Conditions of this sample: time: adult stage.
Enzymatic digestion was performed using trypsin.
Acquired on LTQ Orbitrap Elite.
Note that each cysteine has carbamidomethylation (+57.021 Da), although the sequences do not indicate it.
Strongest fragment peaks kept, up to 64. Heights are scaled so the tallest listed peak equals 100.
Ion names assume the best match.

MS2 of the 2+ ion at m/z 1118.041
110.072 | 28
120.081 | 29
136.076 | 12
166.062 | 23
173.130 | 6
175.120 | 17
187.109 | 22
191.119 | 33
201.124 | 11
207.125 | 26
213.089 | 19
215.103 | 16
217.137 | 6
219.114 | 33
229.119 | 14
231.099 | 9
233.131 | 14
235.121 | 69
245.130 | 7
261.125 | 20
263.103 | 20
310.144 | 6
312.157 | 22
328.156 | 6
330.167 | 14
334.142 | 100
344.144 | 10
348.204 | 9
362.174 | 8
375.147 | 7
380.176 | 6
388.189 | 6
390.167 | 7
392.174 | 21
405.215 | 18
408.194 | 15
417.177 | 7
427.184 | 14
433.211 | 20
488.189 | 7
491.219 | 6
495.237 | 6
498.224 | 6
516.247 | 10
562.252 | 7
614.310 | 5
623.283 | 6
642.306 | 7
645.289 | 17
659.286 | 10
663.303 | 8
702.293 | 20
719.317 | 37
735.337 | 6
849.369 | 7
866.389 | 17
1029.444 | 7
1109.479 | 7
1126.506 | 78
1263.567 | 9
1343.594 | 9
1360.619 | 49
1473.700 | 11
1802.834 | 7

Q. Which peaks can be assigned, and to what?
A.
334.142 b3
1126.506 y9
235.121 internal PH
1360.619 y11
719.317 y6
191.119 a2
219.114 b2
120.081 Imm-F
110.072 Imm-H
207.125 internal PH-CO
312.157 internal VET-H2O
187.109 internal DV-CO
392.174 y3
702.293 y6-NH3
263.103 internal FD
433.211 b4
261.125 internal PY
213.089 internal ET-H2O
405.215 a4
175.120 y1
645.289 b6-H2O
866.389 y7
215.103 internal DV
408.194 internal PYF
330.167 internal VET
233.131 internal PY-CO
229.119 internal VE
136.076 Imm-Y
201.124 internal TV
1473.700 y12
1263.567 y10
1343.594 y11-NH3
348.204 internal LPH
231.099 internal ET
362.174 internal FDV
663.303 b6
1029.444 y8
375.147 y3-NH3
1109.479 y9-NH3
245.130 internal FP
849.369 y7-NH3
562.252 b5
642.306 internal PHPYF
623.283 y10-H2O 2+
735.337 internal PYFPTE
495.237 internal PHPY
173.130 internal TV-CO
491.219 internal FDVE

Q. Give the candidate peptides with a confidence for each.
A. AFDVETVLPHPYFPTECGR
Conf.: 99%